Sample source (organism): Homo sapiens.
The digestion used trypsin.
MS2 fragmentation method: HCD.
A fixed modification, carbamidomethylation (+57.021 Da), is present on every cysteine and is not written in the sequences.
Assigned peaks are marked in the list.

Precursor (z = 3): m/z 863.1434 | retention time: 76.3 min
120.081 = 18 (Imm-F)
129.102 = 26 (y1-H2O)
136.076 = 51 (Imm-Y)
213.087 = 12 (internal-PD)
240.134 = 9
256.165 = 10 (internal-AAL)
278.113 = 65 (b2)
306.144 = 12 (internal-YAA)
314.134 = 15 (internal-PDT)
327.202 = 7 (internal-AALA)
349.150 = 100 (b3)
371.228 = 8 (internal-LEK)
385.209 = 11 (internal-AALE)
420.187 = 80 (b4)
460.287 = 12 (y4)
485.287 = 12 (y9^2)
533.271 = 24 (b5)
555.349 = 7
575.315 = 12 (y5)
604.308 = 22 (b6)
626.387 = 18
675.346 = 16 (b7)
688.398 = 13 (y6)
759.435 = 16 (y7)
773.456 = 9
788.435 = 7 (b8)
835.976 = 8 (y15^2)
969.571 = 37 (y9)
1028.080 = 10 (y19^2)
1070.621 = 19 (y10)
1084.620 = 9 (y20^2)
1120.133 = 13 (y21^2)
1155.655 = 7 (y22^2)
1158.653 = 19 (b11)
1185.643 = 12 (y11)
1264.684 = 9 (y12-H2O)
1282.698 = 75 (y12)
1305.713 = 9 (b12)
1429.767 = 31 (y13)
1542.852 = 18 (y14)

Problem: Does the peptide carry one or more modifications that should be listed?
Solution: Yes. Present: carbamylation on the N-terminus.

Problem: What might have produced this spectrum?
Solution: [+43.0058]-AYAALAALEKLFPDTPLALDANKK
Assignment confidence: near certain, 99%

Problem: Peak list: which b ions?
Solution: b2, b3, b4, b5, b6, b7, b8, b11 and b12.

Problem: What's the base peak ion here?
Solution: That peak, m/z 349.150, is b3: the first 3 residues (AYA), charge 1+.

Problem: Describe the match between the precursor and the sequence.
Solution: The m/z calculates to 863.1425, so the error is +1.0 ppm.

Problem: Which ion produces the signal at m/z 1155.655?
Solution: m/z 1155.655 represents y22^2, namely the last 22 residues (AALAALEKLFPDTPLALDANKK), charge 2+.